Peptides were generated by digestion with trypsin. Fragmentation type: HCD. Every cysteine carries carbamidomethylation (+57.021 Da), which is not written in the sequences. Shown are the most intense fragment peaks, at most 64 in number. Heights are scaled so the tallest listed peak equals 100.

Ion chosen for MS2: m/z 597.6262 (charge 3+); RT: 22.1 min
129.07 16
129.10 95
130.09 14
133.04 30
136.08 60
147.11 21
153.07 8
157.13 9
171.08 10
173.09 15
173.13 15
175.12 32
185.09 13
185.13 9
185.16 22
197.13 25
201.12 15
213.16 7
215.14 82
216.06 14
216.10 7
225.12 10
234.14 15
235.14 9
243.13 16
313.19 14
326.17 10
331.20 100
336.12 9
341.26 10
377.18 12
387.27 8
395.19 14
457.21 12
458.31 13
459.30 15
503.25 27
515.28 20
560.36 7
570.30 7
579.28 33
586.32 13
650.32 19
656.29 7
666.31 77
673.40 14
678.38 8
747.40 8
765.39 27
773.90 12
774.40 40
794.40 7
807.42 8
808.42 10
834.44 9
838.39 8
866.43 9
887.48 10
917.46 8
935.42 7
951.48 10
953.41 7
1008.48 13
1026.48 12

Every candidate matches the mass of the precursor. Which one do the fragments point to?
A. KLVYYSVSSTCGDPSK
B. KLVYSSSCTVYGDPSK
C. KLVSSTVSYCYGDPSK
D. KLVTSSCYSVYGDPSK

Option B. Matched b and y ions: 5 for A, 10 for B, 6 for C and 8 for D.

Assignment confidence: very high, 99%
What each peak is: 147.11 [y1] | 234.14 [y2] | 331.20 [y3] | 503.25 [y5] | 666.31 [y6] | 765.39 [y7] | 866.43 [y8] | 341.26 [b3] | 678.38 [b6] | 1026.48 [b9] | 129.10 [y1-H2O] | 130.09 [y1-NH3] | 313.19 [y3-H2O] | 747.40 [b7-H2O] | 1008.48 [b9-H2O] | 336.12 [int. YGD] | 133.04 [immonium C(cam)] | 136.08 [immonium Y]